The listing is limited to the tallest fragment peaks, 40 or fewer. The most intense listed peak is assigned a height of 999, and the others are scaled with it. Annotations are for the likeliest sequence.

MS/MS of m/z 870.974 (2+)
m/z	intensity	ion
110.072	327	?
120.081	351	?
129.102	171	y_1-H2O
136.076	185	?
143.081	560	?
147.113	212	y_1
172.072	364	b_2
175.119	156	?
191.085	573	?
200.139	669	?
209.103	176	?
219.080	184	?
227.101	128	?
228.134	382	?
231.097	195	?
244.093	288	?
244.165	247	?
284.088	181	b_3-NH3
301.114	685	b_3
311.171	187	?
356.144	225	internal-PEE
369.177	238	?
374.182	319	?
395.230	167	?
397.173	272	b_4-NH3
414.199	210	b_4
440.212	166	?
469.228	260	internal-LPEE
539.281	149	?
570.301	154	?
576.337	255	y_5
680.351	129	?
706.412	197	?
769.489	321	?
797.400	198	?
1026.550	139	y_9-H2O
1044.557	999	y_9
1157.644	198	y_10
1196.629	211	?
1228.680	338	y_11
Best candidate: GNELVALPEEITNLTK (99%)
Mods: none; Chemical formula: C76H129N19O27; Residues whose order the peaks leave open: G1-N2, P8-I11, T12-T15

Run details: Species in the dataset: Spodoptera frugiperda and Trichoplusia ni. Sample details: strain: Sf21; material: cells; extract: tryptic peptides, high pH reversed-phase prefractionated; method: MaxQuant Andromeda peak list, HCD FTMS. Digested with trypsin. Where isotope peaks gave a fragment's charge, it was converted to its singly charged m/z.